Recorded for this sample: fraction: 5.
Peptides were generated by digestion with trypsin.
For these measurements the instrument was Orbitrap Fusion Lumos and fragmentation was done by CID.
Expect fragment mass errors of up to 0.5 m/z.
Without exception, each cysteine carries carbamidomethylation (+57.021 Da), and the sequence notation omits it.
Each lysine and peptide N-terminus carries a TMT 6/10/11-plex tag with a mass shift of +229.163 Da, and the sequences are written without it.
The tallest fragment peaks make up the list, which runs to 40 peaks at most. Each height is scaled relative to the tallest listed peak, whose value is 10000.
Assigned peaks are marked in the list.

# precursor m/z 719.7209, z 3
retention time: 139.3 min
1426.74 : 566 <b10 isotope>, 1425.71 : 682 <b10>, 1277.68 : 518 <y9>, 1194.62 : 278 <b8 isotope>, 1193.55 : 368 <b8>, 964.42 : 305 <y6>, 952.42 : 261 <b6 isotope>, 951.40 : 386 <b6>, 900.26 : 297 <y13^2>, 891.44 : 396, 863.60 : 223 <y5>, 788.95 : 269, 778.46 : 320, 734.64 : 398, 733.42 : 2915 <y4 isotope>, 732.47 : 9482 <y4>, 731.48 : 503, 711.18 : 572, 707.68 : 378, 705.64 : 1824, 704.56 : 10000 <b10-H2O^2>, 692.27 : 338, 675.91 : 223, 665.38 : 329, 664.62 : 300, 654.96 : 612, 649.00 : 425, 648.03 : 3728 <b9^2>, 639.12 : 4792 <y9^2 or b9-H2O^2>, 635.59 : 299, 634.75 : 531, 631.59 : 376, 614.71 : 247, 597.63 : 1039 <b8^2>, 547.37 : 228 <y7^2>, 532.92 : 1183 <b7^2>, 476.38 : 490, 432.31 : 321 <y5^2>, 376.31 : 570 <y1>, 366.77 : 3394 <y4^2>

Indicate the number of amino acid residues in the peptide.
Residue count: 14.

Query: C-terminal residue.
Lysine (K).

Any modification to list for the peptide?
No modifications to list.

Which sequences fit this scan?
{"EFLFNAIETMPCVK": 0.98}

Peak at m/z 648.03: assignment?
m/z 648.03 is labelled b9^2, which refers to the first 9 residues (EFLFNAIET), charge 2+.

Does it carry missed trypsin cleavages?
Zero missed sites.